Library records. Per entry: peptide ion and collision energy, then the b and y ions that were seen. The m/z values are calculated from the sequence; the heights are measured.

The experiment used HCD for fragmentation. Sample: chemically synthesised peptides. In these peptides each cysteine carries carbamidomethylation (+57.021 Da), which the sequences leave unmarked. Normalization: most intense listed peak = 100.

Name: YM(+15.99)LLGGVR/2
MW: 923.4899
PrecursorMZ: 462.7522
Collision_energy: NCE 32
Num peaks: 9
175.119 6 y(1)
311.106 31 b(2)
331.209 2 y(3)
381.221 2 y(7)^2
388.230 33 y(4)
424.190 11 b(3)
501.314 42 y(5)
614.398 100 y(6)
761.434 11 y(7)

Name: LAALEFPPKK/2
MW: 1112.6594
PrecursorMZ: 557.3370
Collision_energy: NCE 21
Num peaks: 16
147.113 25 y(1)
185.128 57 b(2)
256.166 65 b(3)
369.250 22 b(4)
429.758 9 y(7)^2
465.276 100 y(8)^2
469.313 69 y(4)
498.292 32 b(5)
500.795 35 y(9)^2
616.382 70 y(5)
645.361 21 b(6)
745.424 90 y(6)
858.508 49 y(7)
929.545 90 y(8)
967.561 22 b(9)
1000.583 10 y(9)

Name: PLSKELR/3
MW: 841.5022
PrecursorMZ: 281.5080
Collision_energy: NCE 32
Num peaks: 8
175.119 100 y(1)
211.144 13 b(2)
288.203 56 y(2)
298.176 5 b(3)
316.690 4 y(5)^2
417.246 54 y(3)
545.341 19 y(4)
632.373 41 y(5)

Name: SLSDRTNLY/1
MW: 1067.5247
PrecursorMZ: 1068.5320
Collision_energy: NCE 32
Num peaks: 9
201.123 4 b(2)
288.155 4 b(3)
295.165 5 y(2)
403.182 5 b(4)
559.283 31 b(5)
660.331 10 b(6)
666.357 100 y(5)
774.374 19 b(7)
887.458 28 b(8)

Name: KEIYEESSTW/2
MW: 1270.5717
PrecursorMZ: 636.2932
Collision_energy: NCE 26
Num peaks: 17
205.097 100 y(1)
258.145 4 b(2)
306.145 48 y(2)
371.229 20 b(3)
393.177 4 y(3)
396.692 4 b(6)^2
440.208 1 b(7)^2
480.209 4 y(4)
534.292 15 b(4)
663.335 17 b(5)
738.294 4 y(6)
792.377 23 b(6)
879.409 23 b(7)
901.357 6 y(7)
966.441 34 b(8)
1014.441 3 y(8)
1067.489 92 b(9)

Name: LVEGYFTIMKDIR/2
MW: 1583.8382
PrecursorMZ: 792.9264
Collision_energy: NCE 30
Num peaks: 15
175.119 40 y(1)
213.160 56 b(2)
288.203 63 y(2)
403.230 13 y(3)
622.329 34 y(10)^2
662.365 40 y(5)
686.850 100 y(11)^2
736.384 19 y(12)^2
775.449 36 y(6)
876.497 75 y(7)
1023.566 89 y(8)
1186.629 15 y(9)
1243.650 45 y(10)
1297.650 13 b(11)
1372.693 73 y(11)